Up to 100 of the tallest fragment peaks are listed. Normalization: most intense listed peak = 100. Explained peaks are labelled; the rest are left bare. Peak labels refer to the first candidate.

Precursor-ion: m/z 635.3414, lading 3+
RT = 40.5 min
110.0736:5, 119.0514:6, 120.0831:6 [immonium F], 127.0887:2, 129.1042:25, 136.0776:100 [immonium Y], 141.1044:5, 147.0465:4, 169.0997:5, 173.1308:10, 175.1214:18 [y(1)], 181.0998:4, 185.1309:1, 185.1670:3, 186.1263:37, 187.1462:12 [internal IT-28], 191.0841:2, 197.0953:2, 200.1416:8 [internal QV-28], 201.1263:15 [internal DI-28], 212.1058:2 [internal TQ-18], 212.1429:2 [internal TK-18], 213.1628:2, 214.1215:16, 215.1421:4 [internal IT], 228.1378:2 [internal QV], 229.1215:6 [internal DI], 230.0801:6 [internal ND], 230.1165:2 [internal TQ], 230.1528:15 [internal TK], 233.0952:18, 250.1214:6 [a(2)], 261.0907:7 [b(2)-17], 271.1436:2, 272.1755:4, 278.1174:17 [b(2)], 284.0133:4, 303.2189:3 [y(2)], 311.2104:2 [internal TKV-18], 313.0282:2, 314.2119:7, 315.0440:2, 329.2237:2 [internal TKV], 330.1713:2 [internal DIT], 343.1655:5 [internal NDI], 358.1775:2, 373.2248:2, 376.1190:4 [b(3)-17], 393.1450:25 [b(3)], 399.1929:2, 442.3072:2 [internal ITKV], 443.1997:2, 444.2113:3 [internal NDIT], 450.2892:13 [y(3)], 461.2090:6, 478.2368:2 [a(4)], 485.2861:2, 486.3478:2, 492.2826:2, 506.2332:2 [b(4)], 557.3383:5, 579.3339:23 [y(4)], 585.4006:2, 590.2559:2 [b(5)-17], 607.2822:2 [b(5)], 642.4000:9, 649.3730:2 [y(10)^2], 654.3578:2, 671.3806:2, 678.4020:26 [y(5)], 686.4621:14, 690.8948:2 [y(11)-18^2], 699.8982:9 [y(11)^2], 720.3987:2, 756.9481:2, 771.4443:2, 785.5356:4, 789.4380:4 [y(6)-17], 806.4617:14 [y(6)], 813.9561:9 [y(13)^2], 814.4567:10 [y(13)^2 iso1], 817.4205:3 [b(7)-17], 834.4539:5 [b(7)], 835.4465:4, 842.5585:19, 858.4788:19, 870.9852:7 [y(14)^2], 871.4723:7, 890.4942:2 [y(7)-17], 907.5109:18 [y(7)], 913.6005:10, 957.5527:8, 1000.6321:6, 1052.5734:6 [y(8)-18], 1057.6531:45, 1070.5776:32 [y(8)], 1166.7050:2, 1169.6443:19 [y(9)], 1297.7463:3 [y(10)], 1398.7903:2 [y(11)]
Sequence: YNDITKVYTQVEFKR - 99%
Modified residues: none
Source protein: Large ribosomal subunit protein mL40 (MRPL40, Q9NQ50)
Residues: 192-206
Order taken from the database: none

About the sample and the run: Sampled organism(s): Homo sapiens. The protein sample was treated with trypsin for digestion. The spectra were recorded with HCD fragmentation.